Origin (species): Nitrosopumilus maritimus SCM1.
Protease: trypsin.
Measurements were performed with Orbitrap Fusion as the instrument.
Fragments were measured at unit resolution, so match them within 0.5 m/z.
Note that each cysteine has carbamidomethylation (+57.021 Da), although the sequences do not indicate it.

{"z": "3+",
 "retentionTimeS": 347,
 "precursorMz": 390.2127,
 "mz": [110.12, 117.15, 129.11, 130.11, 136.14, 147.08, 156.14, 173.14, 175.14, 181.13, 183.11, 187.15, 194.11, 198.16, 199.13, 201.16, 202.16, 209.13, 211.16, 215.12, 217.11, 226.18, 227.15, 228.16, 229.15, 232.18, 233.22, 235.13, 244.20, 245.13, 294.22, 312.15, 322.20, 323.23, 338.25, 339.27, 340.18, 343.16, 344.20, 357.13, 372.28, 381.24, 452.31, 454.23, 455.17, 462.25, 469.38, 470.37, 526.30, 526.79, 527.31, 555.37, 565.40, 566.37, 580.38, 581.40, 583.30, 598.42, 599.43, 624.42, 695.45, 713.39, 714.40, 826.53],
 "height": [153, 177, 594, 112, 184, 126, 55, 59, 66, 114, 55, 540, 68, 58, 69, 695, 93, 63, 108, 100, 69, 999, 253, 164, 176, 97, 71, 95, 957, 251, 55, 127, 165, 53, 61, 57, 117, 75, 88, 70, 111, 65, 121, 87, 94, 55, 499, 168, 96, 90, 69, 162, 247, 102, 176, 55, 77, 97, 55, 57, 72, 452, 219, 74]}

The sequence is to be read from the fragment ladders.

The precursor ion at m/z 390.2127 carries charge 3+, so its neutral mass is 1167.616 Da.

Beginning at water plus a proton (19.018), read the y ions from the C-terminus:
y1 147.08: +128.06 = K/Q
y2 244.20: +97.12 = P
y3 372.28: +128.08 = K/Q
y4 469.38: +97.10 = P
y5 598.42: +129.04 = E
y6 713.39: +114.97 = D
y7 826.53: +113.14 = L/I
MH+ - last y ion: 342.09 = possibly R + W (order not shown)

So far the sequence reads <gap 342.09>LDEP(K/Q)P(K/Q), with masses in place of the unread parts. L is written for L/I.

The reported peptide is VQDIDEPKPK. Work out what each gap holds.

342.09 = VQD (calculated 342.154)
The peptide's calculated mass is 1167.614 Da.

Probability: 99%
Peak annotations:
226.18	y_2-H2O+
244.20	y_2+
129.11	y_1-H2O+
469.38	y_4+
713.39	y_6+
714.40	y_6+ M+1
580.38	y_5-H2O+
470.37	y_4+ M+1
147.08	y_1+
452.31	y_4-NH3+
372.28	y_3+
211.16	b_2-NH3+
598.42	y_5+
526.30	y_9-H2O++
235.13	y_4++
454.23	b_8-H2O++
343.16	b_3+
826.53	y_7+
581.40	y_5-H2O+ M+1
462.25	y_8-H2O++